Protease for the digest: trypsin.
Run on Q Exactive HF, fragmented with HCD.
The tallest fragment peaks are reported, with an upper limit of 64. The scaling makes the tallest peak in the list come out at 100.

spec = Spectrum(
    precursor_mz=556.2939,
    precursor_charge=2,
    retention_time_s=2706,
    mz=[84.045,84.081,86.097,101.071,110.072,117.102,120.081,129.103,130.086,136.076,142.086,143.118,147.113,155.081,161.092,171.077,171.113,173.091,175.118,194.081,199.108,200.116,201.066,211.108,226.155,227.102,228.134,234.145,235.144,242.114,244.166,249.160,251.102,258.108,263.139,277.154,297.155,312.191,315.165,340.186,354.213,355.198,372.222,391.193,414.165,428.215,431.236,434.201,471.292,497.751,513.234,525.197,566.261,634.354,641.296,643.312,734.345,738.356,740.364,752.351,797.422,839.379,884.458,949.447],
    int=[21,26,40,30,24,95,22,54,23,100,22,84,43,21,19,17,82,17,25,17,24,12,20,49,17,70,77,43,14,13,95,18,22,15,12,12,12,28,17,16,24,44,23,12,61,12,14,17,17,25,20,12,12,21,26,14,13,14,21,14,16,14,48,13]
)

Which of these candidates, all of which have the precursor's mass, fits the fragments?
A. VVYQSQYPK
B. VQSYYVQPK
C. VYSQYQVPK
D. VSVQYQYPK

Answer: B
Matching the b and y ions to the spectrum gives 2 for A, 11 for B, 6 for C and 2 for D.

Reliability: high
Labelled peaks:
84.045 imm(Q-NH3)
84.081 imm(K-NH3)
101.071 imm(Q)
129.103 y1-H2O
130.086 y1-NH3
136.076 imm(Y)
147.113 y1
211.108 b2-NH3
226.155 y2-H2O
228.134 b2
244.166 y2
297.155 b3-H2O
315.165 b3
354.213 y3-H2O
355.198 y3-NH3
372.222 y3
414.165 int SYY
471.292 y4
497.751 y8-H2O(2+)
513.234 int SYYV
634.354 y5
641.296 b5
740.364 b6
797.422 y6
884.458 y7